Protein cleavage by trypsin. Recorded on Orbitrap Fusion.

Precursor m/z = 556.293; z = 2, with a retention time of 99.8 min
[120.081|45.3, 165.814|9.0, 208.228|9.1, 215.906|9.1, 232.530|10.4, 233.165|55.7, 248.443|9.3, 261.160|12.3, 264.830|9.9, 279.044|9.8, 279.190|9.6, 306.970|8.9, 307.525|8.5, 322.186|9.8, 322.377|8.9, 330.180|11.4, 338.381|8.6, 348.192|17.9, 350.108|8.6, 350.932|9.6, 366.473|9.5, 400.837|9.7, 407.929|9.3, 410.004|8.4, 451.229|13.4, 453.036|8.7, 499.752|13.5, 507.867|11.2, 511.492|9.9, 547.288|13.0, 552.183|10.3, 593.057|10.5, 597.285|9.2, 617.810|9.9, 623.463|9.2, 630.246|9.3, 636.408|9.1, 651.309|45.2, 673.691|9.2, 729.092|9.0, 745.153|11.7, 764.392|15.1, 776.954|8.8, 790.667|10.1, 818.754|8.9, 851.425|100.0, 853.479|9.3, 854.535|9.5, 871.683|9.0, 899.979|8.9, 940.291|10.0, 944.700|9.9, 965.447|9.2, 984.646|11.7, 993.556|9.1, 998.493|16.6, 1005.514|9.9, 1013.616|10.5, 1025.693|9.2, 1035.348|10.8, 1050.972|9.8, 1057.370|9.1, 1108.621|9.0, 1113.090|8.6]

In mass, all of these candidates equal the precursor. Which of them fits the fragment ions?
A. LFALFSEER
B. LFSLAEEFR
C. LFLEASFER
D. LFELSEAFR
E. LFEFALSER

LFSLAEEFR, labeled B. Number of matched b and y ions: 4 for A, 9 for B, 5 for C, 5 for D and 4 for E.

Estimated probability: 0.99
Peaks accounted for: 120.08 is immonium F | 233.17 is a2 | 261.16 is b2 | 322.19 is y2 | 330.18 is b3-18 | 348.19 is b3 | 451.23 is y3 | 499.75 is y8^2 | 547.29 is p-18^2 | 651.31 is y5 | 764.39 is y6 | 851.43 is y7 | 998.49 is y8